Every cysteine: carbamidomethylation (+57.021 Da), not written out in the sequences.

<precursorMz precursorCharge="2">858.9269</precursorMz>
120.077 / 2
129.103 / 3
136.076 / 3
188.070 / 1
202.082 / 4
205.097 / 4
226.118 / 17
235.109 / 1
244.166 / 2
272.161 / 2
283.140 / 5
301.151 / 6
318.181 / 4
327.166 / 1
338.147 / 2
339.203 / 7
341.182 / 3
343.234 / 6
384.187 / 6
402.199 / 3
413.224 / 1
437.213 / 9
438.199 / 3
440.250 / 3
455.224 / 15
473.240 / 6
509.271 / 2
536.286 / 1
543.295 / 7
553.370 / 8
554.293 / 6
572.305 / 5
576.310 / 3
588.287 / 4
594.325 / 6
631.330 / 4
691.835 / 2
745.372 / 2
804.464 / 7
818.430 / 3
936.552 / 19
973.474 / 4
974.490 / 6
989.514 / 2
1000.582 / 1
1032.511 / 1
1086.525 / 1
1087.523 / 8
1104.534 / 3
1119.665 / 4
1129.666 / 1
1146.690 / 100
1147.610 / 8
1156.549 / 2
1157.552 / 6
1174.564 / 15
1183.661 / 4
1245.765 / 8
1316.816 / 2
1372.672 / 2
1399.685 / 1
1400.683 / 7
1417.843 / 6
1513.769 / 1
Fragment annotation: y1 205.097, y2 318.181, b3 413.224, y4 543.295, b5 631.330, b12-NH3++ 691.835, b6 745.372, b8 973.474, y9 1086.525, b9 1087.523, b10-H2O 1156.549, y10 1157.552, b10 1174.564, b12 1399.685
Interpretation: RQQFANDLNSPQLW (almost certain)
Modifications: none
Chemical formula: C76H113N23O23
Precursor mass error: +0.7 ppm
Matched intensity: 16%
Cleavages seen: 9 of 13
From protein: GmrSD restriction endonucleases C-terminal domain-containing protein (SMACR_07854, A0A8S8ZGZ0)
Neutral mass: 1715.839 Da
Peptide ends: one end was not made by the enzyme

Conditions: The sample was obtained from Sordaria macrospora. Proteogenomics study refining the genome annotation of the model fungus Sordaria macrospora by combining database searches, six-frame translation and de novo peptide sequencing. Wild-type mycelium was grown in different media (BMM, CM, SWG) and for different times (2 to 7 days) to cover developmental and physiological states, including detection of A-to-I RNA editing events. Recorded for this sample: strain: R19027 (wild type); genotype: wild type; genome: PRJNA391581; material: mycelium; time: 7 days; medium: BMM liquid medium; method: trypsin digestion, pH 8. The proteins had been digested by trypsin.